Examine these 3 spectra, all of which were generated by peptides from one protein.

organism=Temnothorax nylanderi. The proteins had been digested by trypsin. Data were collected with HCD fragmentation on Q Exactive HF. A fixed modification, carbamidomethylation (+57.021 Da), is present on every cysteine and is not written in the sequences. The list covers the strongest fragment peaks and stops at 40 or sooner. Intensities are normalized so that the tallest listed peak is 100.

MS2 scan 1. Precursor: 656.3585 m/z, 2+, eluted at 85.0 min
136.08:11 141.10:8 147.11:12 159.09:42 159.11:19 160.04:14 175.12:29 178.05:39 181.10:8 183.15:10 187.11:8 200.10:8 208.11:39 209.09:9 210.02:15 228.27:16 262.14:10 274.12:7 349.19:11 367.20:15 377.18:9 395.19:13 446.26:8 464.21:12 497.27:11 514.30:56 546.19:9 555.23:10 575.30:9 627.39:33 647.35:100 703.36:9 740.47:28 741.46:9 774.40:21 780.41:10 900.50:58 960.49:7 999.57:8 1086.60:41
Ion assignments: internal SV-CO (159.11); y1 (175.12); internal SV (187.11); b2-H2O (208.11); b2-NH3 (209.09); internal CL (274.12); b4-NH3 (395.19); y4-NH3 (497.27); y4 (514.30); b5-NH3 (555.23); y5 (627.39); precursor-H2O++ (647.35); y6 (740.47); b7-H2O (780.41); y7 (900.50); y8 (999.57); y9 (1086.60)
Suggested sequence: QPSVCLLPIER 99%

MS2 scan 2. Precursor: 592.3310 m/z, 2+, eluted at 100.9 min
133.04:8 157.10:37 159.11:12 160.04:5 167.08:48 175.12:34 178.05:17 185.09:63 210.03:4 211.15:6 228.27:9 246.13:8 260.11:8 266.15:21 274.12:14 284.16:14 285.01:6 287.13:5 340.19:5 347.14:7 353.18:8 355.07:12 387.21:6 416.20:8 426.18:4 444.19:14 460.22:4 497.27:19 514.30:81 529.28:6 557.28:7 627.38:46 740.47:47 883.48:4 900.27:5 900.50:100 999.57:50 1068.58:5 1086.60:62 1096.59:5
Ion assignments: imm(C(cam)) (133.04); a2 (157.10); b2-H2O (167.08); y1 (175.12); b2 (185.09); internal LP (211.15); internal CL-CO (246.13); internal VC (260.11); b3-H2O (266.15); internal CL (274.12); b3 (284.16); y2-NH3 (287.13); internal PIE (340.19); internal SVC (347.14); internal CLL (387.21); a4 (416.20); b4-H2O (426.18); b4 (444.19); internal SVCL (460.22); y4-NH3 (497.27); y4 (514.30); a5 (529.28); b5 (557.28); y5 (627.38); y6 (740.47); y7-NH3 (883.48); y7 (900.50); y8 (999.57); y9 (1086.60)
Suggested sequence: PSVCLLPIER 99%

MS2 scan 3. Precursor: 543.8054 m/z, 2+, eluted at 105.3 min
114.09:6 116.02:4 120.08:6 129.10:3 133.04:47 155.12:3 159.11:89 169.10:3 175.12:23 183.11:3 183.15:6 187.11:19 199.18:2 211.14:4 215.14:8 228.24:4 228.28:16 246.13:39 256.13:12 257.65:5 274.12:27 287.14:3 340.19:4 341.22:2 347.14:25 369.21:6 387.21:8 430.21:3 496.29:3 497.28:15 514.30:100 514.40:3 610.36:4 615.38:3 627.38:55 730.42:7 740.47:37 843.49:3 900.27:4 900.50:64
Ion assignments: imm(C(cam)) (133.04); a2 (159.11); b2-H2O (169.10); y1 (175.12); internal LP-CO (183.15); b2 (187.11); internal LP (211.14); internal CL-CO (246.13); y4++ (257.65); internal CL (274.12); y2-NH3 (287.14); internal PIE (340.19); b3 (347.14); internal CLL (387.21); y4-H2O (496.29); y4-NH3 (497.28); y4 (514.30); y5-NH3 (610.36); y5 (627.38); y6 (740.47); y7 (900.50)
Suggested sequence: SVCLLPIER 99%

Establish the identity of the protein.
Kunitz-type serine protease inhibitor 2-like (LOC112459688, A0A6J1QGA0, Temnothorax curvispinosus).

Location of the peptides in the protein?
QPSVCLLPIER (25-35), PSVCLLPIER (26-35), SVCLLPIER (27-35).

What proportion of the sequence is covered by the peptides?
11 of its 82 residues (13%).